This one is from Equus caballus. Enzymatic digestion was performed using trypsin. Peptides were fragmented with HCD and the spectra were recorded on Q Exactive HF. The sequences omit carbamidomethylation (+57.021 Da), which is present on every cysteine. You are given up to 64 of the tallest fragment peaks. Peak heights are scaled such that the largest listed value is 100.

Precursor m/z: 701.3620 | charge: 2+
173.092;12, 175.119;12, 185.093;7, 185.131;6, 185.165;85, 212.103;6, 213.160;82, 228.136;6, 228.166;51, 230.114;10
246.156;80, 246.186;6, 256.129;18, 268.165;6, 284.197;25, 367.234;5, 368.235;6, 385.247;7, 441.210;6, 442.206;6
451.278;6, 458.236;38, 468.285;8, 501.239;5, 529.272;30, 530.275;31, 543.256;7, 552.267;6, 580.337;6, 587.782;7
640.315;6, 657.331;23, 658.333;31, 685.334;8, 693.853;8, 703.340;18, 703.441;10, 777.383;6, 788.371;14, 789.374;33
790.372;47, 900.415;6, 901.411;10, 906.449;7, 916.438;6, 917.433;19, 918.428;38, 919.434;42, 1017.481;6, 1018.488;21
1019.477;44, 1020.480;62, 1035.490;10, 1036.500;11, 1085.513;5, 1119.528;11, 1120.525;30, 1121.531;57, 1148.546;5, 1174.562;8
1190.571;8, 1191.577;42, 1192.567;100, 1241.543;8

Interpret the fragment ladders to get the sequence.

The precursor ion at m/z 701.3620 carries charge 2+, so its neutral mass is 1400.709 Da.

y ions: C-terminus first, starting mass water plus a proton (19.018):
y1 175.119: +156.101 = R
y2 246.156: +71.037 = A
y4 458.236: +212.080 = a gap (could be D + P, in either order)
y5 529.272: +71.036 = A
y6 657.331: +128.059 = Q
y7 788.371: +131.040 = M
y8 916.438: +128.067 = Q
y9 1017.481: +101.043 = T
End of the y ladder to MH+: 384.24 = a gap of unknown composition

b series, read from the N-terminus, beginning at a proton (1.007):
b2 213.160: +212.153 = a gap (could be L/I + V, in either order)
b3 284.197: +71.037 = A
b4 385.247: +101.050 = T

These singly charged ions give only part of the sequence: <212.153>ATTQMQA<212.080>AR.

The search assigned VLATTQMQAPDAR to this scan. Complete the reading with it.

VL weighs 212.152, for the gap of 212.153.
PD weighs 212.080, for the gap of 212.080.
Peptide mass: 1400.708 Da (calculated).

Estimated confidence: very high
Ion assignments: y1 at 175.12, y2 at 246.16, y4 at 458.24, y5 at 529.27, y6 at 657.33, y7 at 788.37, y8 at 916.44, y9 at 1017.48, b2 at 213.16, b3 at 284.20, b4 at 385.25, y4-NH3 at 441.21, b4-H2O at 367.23, b5-H2O at 468.29, a2 at 185.17